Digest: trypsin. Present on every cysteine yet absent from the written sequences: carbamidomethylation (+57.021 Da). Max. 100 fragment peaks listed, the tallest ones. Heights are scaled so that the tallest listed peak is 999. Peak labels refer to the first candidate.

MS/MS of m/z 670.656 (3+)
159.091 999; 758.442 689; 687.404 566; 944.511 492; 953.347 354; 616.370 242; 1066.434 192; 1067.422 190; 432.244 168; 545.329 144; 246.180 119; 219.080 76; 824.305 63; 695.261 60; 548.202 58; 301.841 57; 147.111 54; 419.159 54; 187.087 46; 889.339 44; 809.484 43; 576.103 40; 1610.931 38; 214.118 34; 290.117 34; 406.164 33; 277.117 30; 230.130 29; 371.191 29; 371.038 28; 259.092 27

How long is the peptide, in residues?
The peptide is 18 residues long.

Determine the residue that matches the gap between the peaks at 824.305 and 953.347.
The gap equals 129.042 and corresponds to glutamate (E), which has a residue mass of 129.043.

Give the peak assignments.
y1 (147.111), Imm-W (159.091), int(AAA) (214.118), b2 (219.080), y2 (246.180), int(EE) (259.092), int(EF) (277.117), b3 (290.117), int(ALGE) (371.191), b4 (419.159), y4 (432.244), y5 (545.329), b5 (548.202), y6 (616.370), y7 (687.404), b6 (695.261), y8 (758.442), b7 (824.305), y9 (944.511), b8 (953.347), b9 (1066.434)

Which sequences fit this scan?
* M[Oxidation]AAEEFEELWAAALGEVK (99%)

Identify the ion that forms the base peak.
Identity of m/z 159.091: Imm-W - the immonium ion of tryptophan.